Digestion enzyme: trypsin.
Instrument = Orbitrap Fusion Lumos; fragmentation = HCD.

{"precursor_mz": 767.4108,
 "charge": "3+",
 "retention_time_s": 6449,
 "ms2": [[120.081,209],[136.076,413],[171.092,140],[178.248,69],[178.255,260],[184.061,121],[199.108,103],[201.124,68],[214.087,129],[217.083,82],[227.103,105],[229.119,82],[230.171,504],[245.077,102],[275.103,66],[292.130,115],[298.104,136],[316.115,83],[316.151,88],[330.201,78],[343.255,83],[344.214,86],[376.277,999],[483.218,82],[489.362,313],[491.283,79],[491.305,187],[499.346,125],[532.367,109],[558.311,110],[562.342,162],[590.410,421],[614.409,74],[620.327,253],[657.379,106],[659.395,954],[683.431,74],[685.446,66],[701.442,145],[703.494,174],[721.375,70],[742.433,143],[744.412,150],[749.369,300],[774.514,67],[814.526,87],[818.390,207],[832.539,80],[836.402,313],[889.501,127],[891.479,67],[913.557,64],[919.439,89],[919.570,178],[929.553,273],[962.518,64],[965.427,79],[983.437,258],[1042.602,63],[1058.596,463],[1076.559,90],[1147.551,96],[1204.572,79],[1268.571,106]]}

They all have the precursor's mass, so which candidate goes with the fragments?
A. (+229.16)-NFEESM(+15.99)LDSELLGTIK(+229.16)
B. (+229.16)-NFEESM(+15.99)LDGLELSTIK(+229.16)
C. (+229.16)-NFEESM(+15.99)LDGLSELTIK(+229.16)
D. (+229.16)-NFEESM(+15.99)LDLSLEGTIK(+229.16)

C, (+229.16)-NFEESM(+15.99)LDGLSELTIK(+229.16). The b and y ion matches total 10 for A, 12 for B, 14 for C and 10 for D.

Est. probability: 99%
Labelled peaks: 120.081 is imm. F | 201.124 is int LS | 217.083 is int ES | 229.119 is int LD | 230.171 is cleaved tag | 344.214 is b1 | 376.277 is y1 | 489.362 is y2 | 491.283 is b2 | 590.410 is y3 | 620.327 is b3 | 659.395 is y10²⁺ | 703.494 is y4 | 721.375 is a4 | 749.369 is b4 | 814.526 is y5-H2O | 818.390 is b5-H2O | 832.539 is y5 | 836.402 is b5 | 919.439 is b6-CH4SO | 919.570 is y6 | 965.427 is b6-H2O | 983.437 is b6 | 1147.551 is b8-CH4SO | 1204.572 is b9-CH4SO | 1268.571 is b9